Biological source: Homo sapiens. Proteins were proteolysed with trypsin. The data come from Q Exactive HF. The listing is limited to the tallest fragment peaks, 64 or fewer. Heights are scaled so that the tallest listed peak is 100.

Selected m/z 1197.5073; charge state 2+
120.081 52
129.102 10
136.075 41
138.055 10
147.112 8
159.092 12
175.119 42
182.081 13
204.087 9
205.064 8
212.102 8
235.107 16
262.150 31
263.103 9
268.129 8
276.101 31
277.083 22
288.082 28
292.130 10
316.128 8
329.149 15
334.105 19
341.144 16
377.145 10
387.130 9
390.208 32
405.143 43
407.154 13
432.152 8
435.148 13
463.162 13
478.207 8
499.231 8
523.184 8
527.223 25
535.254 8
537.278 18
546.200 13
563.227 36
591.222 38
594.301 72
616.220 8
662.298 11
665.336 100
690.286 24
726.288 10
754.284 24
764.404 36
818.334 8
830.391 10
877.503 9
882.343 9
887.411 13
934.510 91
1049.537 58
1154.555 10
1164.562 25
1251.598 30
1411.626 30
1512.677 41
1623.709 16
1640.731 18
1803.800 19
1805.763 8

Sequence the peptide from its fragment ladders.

The 2+ precursor ion, m/z 1197.5073, has neutral mass 2393.000 Da.

Take water plus a proton (19.018) as the start and read the y series from the C-terminus:
y1 175.119: +156.101 = R
y2 262.150: +87.031 = S
y3 390.208: +128.058 = Q
y4 537.278: +147.070 = F
y5 594.301: +57.023 = G
y6 665.336: +71.035 = A
y7 764.404: +99.068 = V
y9 934.510: +170.106 = possibly A + V, or G + L/I (order not shown)
y10 1049.537: +115.027 = a mass that would fit D
y11 1164.562: +115.025 = a mass that would fit D
y12 1251.598: +87.036 = S
y13 1411.626: +160.028 = C(+57.02)
y14 1512.677: +101.051 = T
y15 1640.731: +128.054 = Q
y16 1803.800: +163.069 = Y
Delta (MH+ - last y): 590.21 = a gap, not read here

b ions, from the N-terminus, starting at a proton (1.007):
b 276.101: +275.094 = possibly M(+15.99) + Q (order not shown)
b 405.143: +129.042 = E
b 591.222: +186.079 = W
b 754.284: +163.062 = Y
b 882.343: +128.059 = Q

Putting the steps together: {275.094}EWYQTC[+57.0215]S{115.025}{115.027}{170.106}VAGFQSR. This is not a full sequence.

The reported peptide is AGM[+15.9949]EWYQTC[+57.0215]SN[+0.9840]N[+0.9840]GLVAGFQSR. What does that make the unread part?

Gap 275.094 -> AGM[+15.9949] (275.094)
Gap 115.025 -> N[+0.9840] (115.027)
Gap 115.027 -> N[+0.9840] (115.027)
Gap 170.106 -> GL (170.106)
Its calculated mass is 2393.005 Da, and the precursor gives 2393.000.

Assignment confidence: 99%
Fragment matches: Imm-F = 120.081; Imm-Y = 136.075; Imm-W = 159.092; y1 = 175.119; internal-GM[+15.9949] = 205.064; b3-CH4SO = 212.102; y2 = 262.150; b3 = 276.101; internal-M[+15.9949]E = 277.083; internal-N[+0.9840]N[+0.9840]G = 288.082; internal-YQ = 292.130; internal-EW = 316.128; internal-GM[+15.9949]E = 334.105; b4-CH4SO = 341.144; a4 = 377.145; b4-H2O = 387.130; y3 = 390.208; b4 = 405.143; internal-M[+15.9949]EW = 463.162; internal-WYQ = 478.207; b5-CH4SO = 527.223; y4 = 537.278; a5 = 563.227; b5 = 591.222; y5 = 594.301; y6 = 665.336; b6-CH4SO = 690.286; a6 = 726.288; b6 = 754.284; y7 = 764.404; b7 = 882.343; y9 = 934.510; y10 = 1049.537; y11 = 1164.562; y12 = 1251.598; y13 = 1411.626; y14 = 1512.677; y15-NH3 = 1623.709; y15 = 1640.731; y16 = 1803.800